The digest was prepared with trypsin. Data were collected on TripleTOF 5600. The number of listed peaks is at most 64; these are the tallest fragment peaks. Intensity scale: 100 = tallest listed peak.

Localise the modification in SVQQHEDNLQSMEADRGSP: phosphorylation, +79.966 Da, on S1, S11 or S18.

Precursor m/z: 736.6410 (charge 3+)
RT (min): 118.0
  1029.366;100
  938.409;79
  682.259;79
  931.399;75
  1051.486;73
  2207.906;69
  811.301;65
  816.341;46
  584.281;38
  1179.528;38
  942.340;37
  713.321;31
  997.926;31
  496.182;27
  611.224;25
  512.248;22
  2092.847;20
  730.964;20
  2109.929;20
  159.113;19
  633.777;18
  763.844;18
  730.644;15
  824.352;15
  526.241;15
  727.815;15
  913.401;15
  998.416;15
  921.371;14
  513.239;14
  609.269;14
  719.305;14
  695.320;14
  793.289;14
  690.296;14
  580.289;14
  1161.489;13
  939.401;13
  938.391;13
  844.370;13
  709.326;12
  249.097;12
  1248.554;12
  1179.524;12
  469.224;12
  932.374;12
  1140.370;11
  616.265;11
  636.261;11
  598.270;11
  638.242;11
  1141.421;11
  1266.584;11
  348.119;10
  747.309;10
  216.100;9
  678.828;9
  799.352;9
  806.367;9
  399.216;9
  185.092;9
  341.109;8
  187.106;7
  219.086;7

Judged by y6 at 682.259, y7 at 811.301 and y8 at 942.340, the fit is to S18 and not to S11. y6 at 682.259, y9 at 1029.366 and b9 at 1051.486 can be matched with the modification on S18, but not with it on S1. Site assignment: S18 (SVQQHEDNLQSMEADRGS(ph)P).

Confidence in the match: 99%
Assigned peaks: 159.113 -> a2, 185.092 -> y2-98, 187.106 -> b2, 216.100 -> QS internal, 496.182 -> y4, 513.239 -> y5-98, 526.241 -> b9(2+), 580.289 -> b5, 584.281 -> y6-98, 611.224 -> y5, 633.777 -> b11(2+), 682.259 -> y6, 690.296 -> b12-18(2+), 709.326 -> b6, 713.321 -> y7-98, 730.644 -> precursor-18(3+), 730.964 -> precursor-17(3+), 763.844 -> b13(2+), 793.289 -> y7-18, 799.352 -> b14(2+), 811.301 -> y7, 824.352 -> b7, 844.370 -> y8-98, 921.371 -> b8-17, 931.399 -> y9-98, 938.391 -> b8, 939.401 -> b8 iso1, 942.340 -> y8, 997.926 -> b18-98(2+), 1029.366 -> y9, 1051.486 -> b9, 1179.528 -> b10, 1248.554 -> b11-18, 1266.584 -> b11, 2092.847 -> b18, 2207.906 -> precursor